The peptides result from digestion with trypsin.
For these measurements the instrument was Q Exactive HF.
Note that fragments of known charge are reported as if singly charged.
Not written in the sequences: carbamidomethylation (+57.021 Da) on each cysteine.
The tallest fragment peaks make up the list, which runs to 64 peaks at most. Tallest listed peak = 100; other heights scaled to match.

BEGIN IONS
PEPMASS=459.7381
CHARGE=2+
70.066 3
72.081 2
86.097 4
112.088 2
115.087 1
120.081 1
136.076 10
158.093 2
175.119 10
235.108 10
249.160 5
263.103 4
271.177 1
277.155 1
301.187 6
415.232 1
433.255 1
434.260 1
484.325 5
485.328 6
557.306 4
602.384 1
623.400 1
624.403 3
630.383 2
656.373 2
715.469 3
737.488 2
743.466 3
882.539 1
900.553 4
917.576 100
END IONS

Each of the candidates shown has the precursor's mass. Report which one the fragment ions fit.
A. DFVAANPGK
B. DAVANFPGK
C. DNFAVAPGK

Option A. Totals of matched b and y ions: 5 for A, 1 for B and 1 for C.

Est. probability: 0.99
Labelled peaks: 70.066 [P immonium] | 72.081 [V immonium] | 120.081 [F immonium] | 235.108 [a2+] | 263.103 [b2+] | 301.187 [y3+] | 415.232 [y4+] | 557.306 [y6+] | 656.373 [y7+]